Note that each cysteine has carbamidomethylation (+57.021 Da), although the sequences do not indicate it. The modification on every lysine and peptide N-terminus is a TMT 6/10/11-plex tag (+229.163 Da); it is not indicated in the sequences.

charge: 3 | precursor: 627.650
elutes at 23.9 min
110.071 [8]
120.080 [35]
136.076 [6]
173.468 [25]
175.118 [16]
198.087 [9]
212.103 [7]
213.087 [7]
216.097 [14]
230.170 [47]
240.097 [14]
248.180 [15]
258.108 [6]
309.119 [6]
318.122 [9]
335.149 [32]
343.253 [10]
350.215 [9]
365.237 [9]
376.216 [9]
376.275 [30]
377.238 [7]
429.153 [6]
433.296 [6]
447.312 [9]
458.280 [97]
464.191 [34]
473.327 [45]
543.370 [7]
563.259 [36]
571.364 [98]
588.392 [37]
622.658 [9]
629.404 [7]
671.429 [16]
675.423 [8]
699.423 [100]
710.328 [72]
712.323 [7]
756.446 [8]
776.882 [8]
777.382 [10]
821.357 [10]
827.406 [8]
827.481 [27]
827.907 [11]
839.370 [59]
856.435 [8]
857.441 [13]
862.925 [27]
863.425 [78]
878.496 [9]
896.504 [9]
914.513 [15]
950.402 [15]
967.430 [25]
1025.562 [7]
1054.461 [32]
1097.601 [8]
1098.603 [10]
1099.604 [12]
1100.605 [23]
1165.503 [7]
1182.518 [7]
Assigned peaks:
175.118,y1
335.149,y2
464.191,y3
563.259,y4
710.328,y5
839.370,y6
967.430,y7
1054.461,y8
1182.518,y9
343.253,b1
458.280,b2
571.364,b3
699.423,b4
827.481,b5
914.513,b6
318.122,y2-NH3
821.357,y6-H2O
950.402,y7-NH3
896.504,b6-H2O
543.370,a3
671.429,a4
198.087,internal-QS-H2O
216.097,internal-QS
240.097,internal-QE-H2O
258.108,internal-QE
120.080,Imm-F
230.170,whole tag
Plausible peptides:
  LDLQQSQEFVECR 99%
Chemical formula: C77[13C]4H130N21[15N]O27S | Backbone bonds with an ion: 12 of 12 | Source protein: CTLH domain-containing protein (CTHT_0039350, G0S492) | Order taken from the database: none

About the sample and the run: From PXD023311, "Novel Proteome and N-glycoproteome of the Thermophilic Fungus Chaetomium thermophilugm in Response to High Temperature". Material from Thermochaetoides thermophila was analysed. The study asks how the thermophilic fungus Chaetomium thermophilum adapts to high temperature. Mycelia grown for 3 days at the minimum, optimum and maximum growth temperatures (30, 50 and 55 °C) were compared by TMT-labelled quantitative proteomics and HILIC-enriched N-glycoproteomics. Experimental condition: strain: CGMCC 3.17990; material: mycelium; medium: CCM medium; time: 3 days growth; temperature: 30, 50 and 55 °C mixed in one TMT set; fraction: 10. Cleavage enzyme: trypsin. MS2 spectra: HCD, acquired on Q Exactive Plus.